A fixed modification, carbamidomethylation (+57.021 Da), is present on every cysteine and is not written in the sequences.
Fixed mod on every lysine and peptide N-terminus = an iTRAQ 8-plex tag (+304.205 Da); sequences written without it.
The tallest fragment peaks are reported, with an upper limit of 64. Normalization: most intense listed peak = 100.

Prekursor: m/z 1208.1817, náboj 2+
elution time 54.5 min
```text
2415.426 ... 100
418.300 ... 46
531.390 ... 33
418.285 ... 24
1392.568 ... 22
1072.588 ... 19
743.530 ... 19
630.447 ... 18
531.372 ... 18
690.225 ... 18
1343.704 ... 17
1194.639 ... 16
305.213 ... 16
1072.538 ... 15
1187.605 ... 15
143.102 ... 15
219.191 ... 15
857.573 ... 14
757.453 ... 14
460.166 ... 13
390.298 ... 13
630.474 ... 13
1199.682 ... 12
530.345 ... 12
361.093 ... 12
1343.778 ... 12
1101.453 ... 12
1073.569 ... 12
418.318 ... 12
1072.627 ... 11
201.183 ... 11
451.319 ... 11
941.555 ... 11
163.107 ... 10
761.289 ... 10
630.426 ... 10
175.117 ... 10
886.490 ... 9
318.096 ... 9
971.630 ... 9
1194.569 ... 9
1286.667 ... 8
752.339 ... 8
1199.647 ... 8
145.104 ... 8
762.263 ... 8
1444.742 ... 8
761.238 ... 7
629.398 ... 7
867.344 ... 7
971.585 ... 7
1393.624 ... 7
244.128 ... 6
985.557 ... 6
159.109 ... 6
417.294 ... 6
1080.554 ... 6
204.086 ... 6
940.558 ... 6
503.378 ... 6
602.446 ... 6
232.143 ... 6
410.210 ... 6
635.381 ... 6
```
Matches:
#1 ILVLNNTGVDWEQVELLR: very strong
Chemical formula: C102[13C]7H179N28[15N]O32 | Error: +0.5 ppm | Backbone bonds with an ion: 15 of 17 | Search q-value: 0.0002 | Protein: CAP-Gly domain-containing protein (Ahy_A04g020902, A0A445DIV9) | Taxon: Arachis hypogaea
Explained peaks: 418.30: b1; 1072.59: y8; 743.53: b4; 630.45: b3; 531.37: b2; 1343.70: y11; 305.21: cleaved tag; 1187.61: y9; 857.57: b5; 757.45: y6; 390.30: a1; 1199.68: prec-NH3^2+; 530.35: y4; 1343.78: b10; 175.12: y1; 886.49: y7; 971.63: b6; 1286.67: y10; 1444.74: y12; 629.40: y5; 503.38: a2; 602.45: a3

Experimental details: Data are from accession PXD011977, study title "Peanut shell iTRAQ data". Biological source: Arachis hypogaea. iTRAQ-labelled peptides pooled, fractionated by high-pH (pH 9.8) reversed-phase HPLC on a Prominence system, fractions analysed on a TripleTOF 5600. Recorded for this sample: run type: fraction series; material: shell; extract: high-pH reversed-phase peptide fraction; itraq channels: mixed treatment conditions. Digestion protease: trypsin. Instrument of acquisition: TripleTOF 5600.